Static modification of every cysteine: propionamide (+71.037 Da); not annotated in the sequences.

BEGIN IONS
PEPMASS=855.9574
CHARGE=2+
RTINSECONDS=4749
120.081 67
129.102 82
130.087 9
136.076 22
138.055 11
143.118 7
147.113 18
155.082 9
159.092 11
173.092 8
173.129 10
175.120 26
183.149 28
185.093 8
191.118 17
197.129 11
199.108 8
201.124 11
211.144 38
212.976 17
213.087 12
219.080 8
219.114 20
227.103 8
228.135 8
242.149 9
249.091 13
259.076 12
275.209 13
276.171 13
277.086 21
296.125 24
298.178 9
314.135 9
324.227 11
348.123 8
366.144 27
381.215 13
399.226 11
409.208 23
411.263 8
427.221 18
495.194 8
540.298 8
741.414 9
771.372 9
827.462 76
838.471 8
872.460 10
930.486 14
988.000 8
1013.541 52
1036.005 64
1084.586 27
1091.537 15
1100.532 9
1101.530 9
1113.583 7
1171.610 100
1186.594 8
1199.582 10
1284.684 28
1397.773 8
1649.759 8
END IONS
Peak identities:
175.120,y1
827.462,y7
1013.541,y8
1084.586,y9
1171.610,y10
1284.684,y11
1397.773,y12
314.135,b3
427.221,b4
540.298,b5
296.125,b3-H2O
409.208,b4-H2O
399.226,a4
298.178,int SPL
324.227,int PLI
411.263,int SPLI
159.092,Imm-W
Peptide call: ESPLISAWPEELIAR
Reliability: 0.99
Could also be: -
PTMs: none | Calculated monoisotopic mass: 1709.8988 Da | Precursor error: +0.8 ppm | Explained intensity: 37% | Protein: GDH/6PGL endoplasmic bifunctional protein (SPSB1, A0AAA9SPV0) | Location: 565-579 | Protein's organism: Bos taurus | Neutral mass: 1709.900 Da | Stretches of unproven order: E1-P3, P9-A14

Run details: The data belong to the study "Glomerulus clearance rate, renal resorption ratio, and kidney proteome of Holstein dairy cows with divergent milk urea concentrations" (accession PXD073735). Sample from Bos taurus. Sample conditions: strain: German Holstein; material: kidney cortex and medulla; medium: total mixed ration, 15% crude protein. Protein cleavage by trypsin. The mass spectrometer used for acquisition was Q Exactive HF.